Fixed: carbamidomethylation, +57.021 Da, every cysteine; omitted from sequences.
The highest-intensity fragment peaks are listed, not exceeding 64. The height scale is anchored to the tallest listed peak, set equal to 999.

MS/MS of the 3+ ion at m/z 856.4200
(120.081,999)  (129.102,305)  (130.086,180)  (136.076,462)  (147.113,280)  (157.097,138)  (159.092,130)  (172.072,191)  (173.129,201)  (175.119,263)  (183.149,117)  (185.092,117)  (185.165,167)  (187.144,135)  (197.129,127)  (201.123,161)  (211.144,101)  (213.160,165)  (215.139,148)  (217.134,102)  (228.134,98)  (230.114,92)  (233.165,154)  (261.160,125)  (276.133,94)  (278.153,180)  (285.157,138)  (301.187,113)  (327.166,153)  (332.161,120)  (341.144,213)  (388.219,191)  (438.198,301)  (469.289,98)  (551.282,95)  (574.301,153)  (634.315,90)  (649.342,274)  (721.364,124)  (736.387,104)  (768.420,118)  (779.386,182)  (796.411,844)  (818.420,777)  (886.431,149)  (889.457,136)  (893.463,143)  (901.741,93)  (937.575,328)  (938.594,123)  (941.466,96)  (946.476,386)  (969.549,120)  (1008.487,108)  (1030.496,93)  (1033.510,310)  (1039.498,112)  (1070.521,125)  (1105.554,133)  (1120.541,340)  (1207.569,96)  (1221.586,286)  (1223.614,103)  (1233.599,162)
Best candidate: (carb)-QLLHNFPPDQLTSSGAPFWSGPK (confidence 99%)
Modified residues: carbamylation on the N-terminus
Molecular formula: C118H171N31O34
Precursor mass error: -8.7 ppm
Protein's organism: Homo sapiens
Fragment annotation:
120.081 → F immonium
129.102 → y1-H2O+
130.086 → y1-NH3+
147.113 → y1+
159.092 → W immonium
172.072 → b1+
187.144 → int. LT-CO
197.129 → int. LT-H2O
215.139 → int. LT
285.157 → b2+
301.187 → y3+
341.144 → int. PDQ
388.219 → y4+
438.198 → int. PPDQ
551.282 → int. PPDQL
574.301 → y5+
649.342 → b5+
721.364 → y6+
768.420 → a6+
779.386 → b6-NH3+
796.411 → b6+
818.420 → y7+
886.431 → y17++
889.457 → y8+
893.463 → b7+
946.476 → y9+
1008.487 → y19-NH3++
1033.510 → y10+
1120.541 → y11+
1221.586 → y12+
1233.599 → b10+

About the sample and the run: The sample under study is from Homo sapiens. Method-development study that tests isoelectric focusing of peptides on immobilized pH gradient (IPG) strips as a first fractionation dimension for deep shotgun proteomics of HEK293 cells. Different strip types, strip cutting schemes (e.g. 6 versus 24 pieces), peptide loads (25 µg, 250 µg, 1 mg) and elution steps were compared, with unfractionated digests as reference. Proteins were cut into peptides with trypsin. Precursor fragmentation: HCD.